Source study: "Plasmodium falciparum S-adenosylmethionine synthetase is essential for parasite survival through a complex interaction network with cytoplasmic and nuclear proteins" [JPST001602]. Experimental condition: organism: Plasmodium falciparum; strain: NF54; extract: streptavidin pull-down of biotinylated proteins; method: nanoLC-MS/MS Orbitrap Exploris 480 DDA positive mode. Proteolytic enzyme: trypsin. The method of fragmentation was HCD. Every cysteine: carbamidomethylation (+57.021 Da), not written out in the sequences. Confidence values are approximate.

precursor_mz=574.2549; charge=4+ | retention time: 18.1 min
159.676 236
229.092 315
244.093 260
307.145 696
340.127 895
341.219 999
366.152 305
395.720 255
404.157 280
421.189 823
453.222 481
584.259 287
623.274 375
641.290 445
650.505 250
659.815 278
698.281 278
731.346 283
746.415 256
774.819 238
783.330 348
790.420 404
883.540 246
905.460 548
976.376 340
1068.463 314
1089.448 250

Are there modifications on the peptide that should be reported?
No modifications to list.

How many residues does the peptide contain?
The peptide has 19 residues.

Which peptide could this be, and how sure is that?
#1 DSHITSAQNNHIYDNYNCK, probability 99%

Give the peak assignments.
{"NN internal": 229.092, "y2": 307.145, "b3": 340.127, "NNH internal": 366.152, "y3-NH3": 404.157, "y3": 421.189, "y4": 584.259, "b6-H2O": 623.274, "b6": 641.290, "b12++": 659.815, "y5": 698.281, "y12-NH3++": 783.330, "y7": 976.376, "b10": 1068.463, "y8": 1089.448}

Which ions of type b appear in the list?
b3, b6, b10 and b12.

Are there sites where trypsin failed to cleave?
Count: 0.

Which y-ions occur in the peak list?
y2, y3, y4, y5, y7 and y8.

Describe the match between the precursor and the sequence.
The calculated m/z is 574.2527, so the error is +3.8 ppm.